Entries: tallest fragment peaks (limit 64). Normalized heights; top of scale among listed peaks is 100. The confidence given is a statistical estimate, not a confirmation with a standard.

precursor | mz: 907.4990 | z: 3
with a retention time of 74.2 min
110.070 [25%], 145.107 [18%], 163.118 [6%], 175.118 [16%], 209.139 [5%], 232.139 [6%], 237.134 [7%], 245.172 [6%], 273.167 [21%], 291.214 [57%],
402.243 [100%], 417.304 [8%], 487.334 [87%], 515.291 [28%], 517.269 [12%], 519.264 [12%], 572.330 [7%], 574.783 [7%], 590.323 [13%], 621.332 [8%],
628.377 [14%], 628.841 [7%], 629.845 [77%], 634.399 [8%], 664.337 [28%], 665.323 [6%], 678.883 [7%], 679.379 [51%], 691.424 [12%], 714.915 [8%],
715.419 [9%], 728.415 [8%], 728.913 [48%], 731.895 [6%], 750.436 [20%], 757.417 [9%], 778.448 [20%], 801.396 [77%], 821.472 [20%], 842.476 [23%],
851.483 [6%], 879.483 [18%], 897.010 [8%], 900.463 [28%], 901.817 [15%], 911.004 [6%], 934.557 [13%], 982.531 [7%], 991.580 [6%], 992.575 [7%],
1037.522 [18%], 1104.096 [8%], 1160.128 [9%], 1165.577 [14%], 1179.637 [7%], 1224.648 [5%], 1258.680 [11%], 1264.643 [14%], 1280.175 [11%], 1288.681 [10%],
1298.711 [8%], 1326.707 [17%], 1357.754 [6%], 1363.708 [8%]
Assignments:
H immonium 110.070
whole tag 145.107
y1 175.118
HV-CO internal 209.139
y2 232.139
HV internal 237.134
a1 245.172
b1 273.167
y4 402.243
b3 515.291
y5 517.269
y9^2+ 519.264
b7^2+ 572.330
y10-NH3^2+ 574.783
b8-NH3^2+ 621.332
b4 628.377
b8^2+ 629.845
y6 664.337
b9^2+ 679.379
b10^2+ 728.913
y13^2+ 731.895
b5 757.417
b11^2+ 778.448
y7 801.396
b12^2+ 842.476
y8 900.463
prec-NH3^3+ 901.817
b13^2+ 911.004
y16^2+ 982.531
y9 1037.522
y10 1165.577
y20^2+ 1224.648
b8 1258.680
y11 1264.643
b9 1357.754
y12 1363.708
Proposed peptide: [+144.1021]-QEILENK[+144.1021]DVVVQHVHFDGLGR (confidence 0.99)
Mods: an iTRAQ 4-plex tag on the N-terminus and an iTRAQ 4-plex tag on K7; Elemental formula: C115[13C]6H194N34[15N]2O35; Precursor error: +3.8 ppm; Matched intensity: 65%; From protein: Sorting and assembly machinery component 50 homolog (SAMM50, Q9Y512); Protein's organism: Homo sapiens; Stretches of unproven order: E2-I3, N6-K7, G18-L19

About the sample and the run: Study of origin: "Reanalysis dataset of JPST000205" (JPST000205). Sample from Homo sapiens. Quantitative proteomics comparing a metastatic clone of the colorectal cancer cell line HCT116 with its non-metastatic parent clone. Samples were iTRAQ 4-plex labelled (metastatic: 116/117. Experimental condition: strain: HCT116; material: cells; health: colorectal cancer; itraq mix: metastatic clone (116, 117) vs non-metastatic parent clone (114, 115). Enzymatic digestion was performed using trypsin. Measured on LTQ Orbitrap Velos.